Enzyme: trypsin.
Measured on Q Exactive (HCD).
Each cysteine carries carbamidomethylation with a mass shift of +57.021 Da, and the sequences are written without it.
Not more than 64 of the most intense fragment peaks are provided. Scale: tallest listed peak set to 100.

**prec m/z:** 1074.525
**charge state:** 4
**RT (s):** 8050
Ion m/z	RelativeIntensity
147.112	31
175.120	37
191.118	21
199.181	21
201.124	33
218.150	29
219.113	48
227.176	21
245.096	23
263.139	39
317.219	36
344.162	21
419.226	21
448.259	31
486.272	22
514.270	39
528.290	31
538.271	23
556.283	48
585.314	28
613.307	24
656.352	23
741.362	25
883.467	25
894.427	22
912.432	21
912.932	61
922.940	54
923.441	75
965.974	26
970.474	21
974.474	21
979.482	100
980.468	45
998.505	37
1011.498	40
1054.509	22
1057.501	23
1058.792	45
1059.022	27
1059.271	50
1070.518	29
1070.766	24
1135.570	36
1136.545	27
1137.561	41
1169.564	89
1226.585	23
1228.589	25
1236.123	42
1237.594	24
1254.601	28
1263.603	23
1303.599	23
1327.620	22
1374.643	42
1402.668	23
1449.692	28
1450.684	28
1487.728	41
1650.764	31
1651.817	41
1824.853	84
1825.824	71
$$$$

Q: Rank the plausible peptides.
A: AFVTHGGANGVYEAIYHGIPM(+15.99)VGIPMFGEQHDNIAHMVAK 0.99

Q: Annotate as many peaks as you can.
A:
mz,ion
147.112,y1
191.118,a2
201.124,y2-NH3
218.150,y2
219.113,b2
245.096,internal PM(+15.99)
263.139,internal VY
317.219,y3
344.162,internal PM(+15.99)V
419.226,b4
448.259,y4
514.270,internal PM(+15.99)VGI
528.290,a5
538.271,b5-H2O
556.283,b5
585.314,y5
613.307,b6
656.352,y6
741.362,b8
883.467,y8
894.427,b17 2+
912.432,b10
912.932,y16 2+
922.940,b18 2+
923.441,b18 2+ iso1
970.474,b19-H2O 2+
974.474,y26 3+
979.482,b19 2+
998.505,y9
1011.498,b11
1135.570,y10
1137.561,y21-CH4SO 2+
1169.564,y21 2+
1236.123,b24 2+
1237.594,b35 3+
1254.601,y23 2+
1263.603,y11
1303.599,b13
1374.643,b14
1449.692,y13
1450.684,y13 iso1
1487.728,b15
1650.764,b16
1824.853,y16